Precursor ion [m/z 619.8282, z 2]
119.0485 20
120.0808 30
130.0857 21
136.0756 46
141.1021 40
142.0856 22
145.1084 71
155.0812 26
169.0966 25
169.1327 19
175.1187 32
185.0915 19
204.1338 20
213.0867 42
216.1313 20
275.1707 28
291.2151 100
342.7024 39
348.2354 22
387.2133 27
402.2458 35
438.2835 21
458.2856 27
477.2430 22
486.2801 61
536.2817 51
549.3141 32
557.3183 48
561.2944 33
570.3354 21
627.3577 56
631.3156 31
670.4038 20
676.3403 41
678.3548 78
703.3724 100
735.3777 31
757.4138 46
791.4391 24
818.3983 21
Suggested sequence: [+144.1021]-YLDGLTAE[+57.0215]R - long shot, 35%
Precursor neutral mass: 1237.642 Da
What each peak is:
m/z 136.0756: imm Y
m/z 145.1084: tag ion
m/z 175.1187: y1
m/z 536.2817: b3
m/z 703.3724: y6
m/z 818.3983: y7

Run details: The sample analysed here came from Homo sapiens. Recorded for this sample: material: brain vessel tissue; groups in itraq mix: control and three intracranial aneurysm subgroups (pooled). The proteins had been digested by trypsin. MS/MS on LTQ Orbitrap, fragmentation by HCD.